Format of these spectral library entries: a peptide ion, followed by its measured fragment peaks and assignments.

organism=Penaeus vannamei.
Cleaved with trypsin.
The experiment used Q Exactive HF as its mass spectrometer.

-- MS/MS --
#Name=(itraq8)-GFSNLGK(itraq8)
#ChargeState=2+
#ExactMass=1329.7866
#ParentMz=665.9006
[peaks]
1188.682 / 12
1187.691 / 5
1186.670 / 7
1171.672 / 5
1170.684 / 8
1168.673 / 6
1145.550 / 31
1112.606 / 15
1026.586 / 45
1025.589 / 6
1024.541 / 5
977.461 / 19
920.437 / 10
898.498 / 5
880.488 / 6 b6
854.430 / 5
823.475 / 9 b5
822.502 / 6 y5
795.467 / 5 a5
710.376 / 16 b4
701.388 / 5
695.328 / 12
656.372 / 5
596.332 / 5 b3
511.268 / 7
509.300 / 9 b2
508.340 / 13 y2
481.305 / 11 a2
451.315 / 31 y1
427.718 / 65
427.223 / 21
420.237 / 5
404.276 / 6
362.231 / 39 b1
305.209 / 21 intact tag
274.187 / 6
253.080 / 5
251.066 / 11
226.119 / 6
223.200 / 5
221.194 / 9
219.192 / 69
205.190 / 7
203.183 / 13
201.182 / 100
188.150 / 6
188.109 / 8
175.119 / 22
163.111 / 21
161.110 / 9
160.088 / 9
159.104 / 6
158.118 / 5
158.093 / 5
156.076 / 6
147.110 / 9
145.110 / 14
145.100 / 37
143.110 / 12
143.101 / 25
141.093 / 9
139.087 / 5
136.076 / 6
110.071 / 13
Estimated probability: 0.98

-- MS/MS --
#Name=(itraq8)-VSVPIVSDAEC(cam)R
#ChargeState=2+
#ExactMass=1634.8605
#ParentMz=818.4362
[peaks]
1494.793 / 2
1493.763 / 3
1489.754 / 10
1487.757 / 2
1472.756 / 5
1471.760 / 4
1415.693 / 8
1413.674 / 3
1331.661 / 61
1233.901 / 3
1232.918 / 3
1232.594 / 66 y11
1145.562 / 16 y10
1101.648 / 3 b8
1046.493 / 100 y9
1029.477 / 6 y9-NH3
1028.482 / 3 y9-H2O
899.580 / 3 b6
836.359 / 9 y7
809.926 / 3 prec-NH3(2+)
800.515 / 5 b5
737.288 / 9 y6
712.350 / 2
650.257 / 4 y5
633.241 / 3
590.377 / 35 b3
572.365 / 27 b3-H2O
562.382 / 15 a3
544.372 / 6
535.229 / 56 y4
512.273 / 4 internal PIVSD
491.308 / 47 b2
490.307 / 4
473.298 / 30 b2-H2O
463.314 / 4 a2
461.292 / 3
404.276 / 79 b1
403.273 / 5
376.281 / 14 a1
342.194 / 3
335.149 / 33 y2
318.124 / 10 y2-NH3
310.212 / 4 internal VPI
305.207 / 21
304.223 / 7
223.202 / 3
221.194 / 9
219.229 / 3
219.189 / 5
211.144 / 5 internal PI
205.191 / 5
203.183 / 21
201.183 / 8
183.149 / 5 internal PI-CO
175.119 / 13 y1
163.111 / 2
159.104 / 6
158.092 / 3 y1-NH3
149.116 / 4
147.110 / 23
145.100 / 7
143.100 / 3
141.093 / 21
139.086 / 5
Estimated probability: 0.99

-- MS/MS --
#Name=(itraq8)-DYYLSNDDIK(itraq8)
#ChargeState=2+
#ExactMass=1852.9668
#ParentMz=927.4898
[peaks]
1550.781 / 9
1549.758 / 12
1389.613 / 6
1290.569 / 21 b8
1276.511 / 16
1108.605 / 7 y7
995.525 / 7 y6
946.409 / 6
909.487 / 11
908.501 / 13 y5
898.520 / 12
859.447 / 23 b4
826.475 / 34
823.534 / 8
822.551 / 11
794.444 / 8 y4
769.221 / 31
746.361 / 39 b3
721.480 / 11
718.371 / 18 a3
695.402 / 10
679.425 / 9 y3
639.396 / 8
583.301 / 33 b2
564.397 / 27 y2
555.307 / 13 a2
527.367 / 23
470.277 / 6
464.191 / 23
451.315 / 42 y1
439.235 / 6
420.236 / 100 b1
418.290 / 20
404.274 / 16
323.219 / 6
322.187 / 30
309.185 / 14
305.207 / 28
278.111 / 14
250.118 / 27
221.193 / 8
219.192 / 53
205.190 / 7
203.182 / 11
201.182 / 91
194.124 / 24
188.110 / 13
183.076 / 8
175.118 / 12
163.109 / 14
163.098 / 15
161.110 / 7
159.091 / 26
158.080 / 6
157.097 / 24
147.109 / 13
145.109 / 8
145.099 / 50
143.109 / 11
143.101 / 23
141.093 / 15
139.086 / 8
136.075 / 16 Imm-Y
110.071 / 6
Estimated probability: 0.99